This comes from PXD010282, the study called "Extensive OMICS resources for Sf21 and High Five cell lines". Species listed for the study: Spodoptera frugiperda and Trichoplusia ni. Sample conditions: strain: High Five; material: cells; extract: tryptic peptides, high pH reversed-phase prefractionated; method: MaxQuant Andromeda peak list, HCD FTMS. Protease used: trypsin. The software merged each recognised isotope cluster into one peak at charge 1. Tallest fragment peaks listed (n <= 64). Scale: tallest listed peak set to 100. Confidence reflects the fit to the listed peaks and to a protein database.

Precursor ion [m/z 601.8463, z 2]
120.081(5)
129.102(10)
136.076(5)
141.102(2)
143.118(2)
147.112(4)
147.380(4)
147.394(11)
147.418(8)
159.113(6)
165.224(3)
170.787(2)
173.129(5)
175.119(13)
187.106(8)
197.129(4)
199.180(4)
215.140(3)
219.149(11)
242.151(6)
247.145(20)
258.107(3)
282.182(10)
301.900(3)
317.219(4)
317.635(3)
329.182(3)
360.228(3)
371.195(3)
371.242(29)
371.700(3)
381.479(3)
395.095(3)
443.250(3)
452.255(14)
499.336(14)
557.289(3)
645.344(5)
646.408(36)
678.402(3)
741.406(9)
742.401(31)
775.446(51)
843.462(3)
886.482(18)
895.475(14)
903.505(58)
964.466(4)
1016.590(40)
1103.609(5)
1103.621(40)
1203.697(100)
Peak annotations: 120.081: immonium F, 159.113: a2, 175.119: y1, 187.106: b2, 197.129: internal PV, 242.151: internal LQ, 258.107: internal QE, 282.182: b3-H2O, 329.182: internal SLQ, 371.195: internal LQE, 371.242: y3, 443.250: y7-H2O(2+), 452.255: y7(2+), 499.336: y4, 557.289: b5, 646.408: y5, 775.446: y6, 886.482: y7-NH3, 903.505: y7, 1016.590: y8, 1103.621: y9
Putative IDs:
1) VSLQEFKPVR (0.99)
Modifications: none | Share of listed intensity explained: 56% | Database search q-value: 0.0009 | Measured neutral mass: 1201.678 Da | Order taken from the database: P8-V9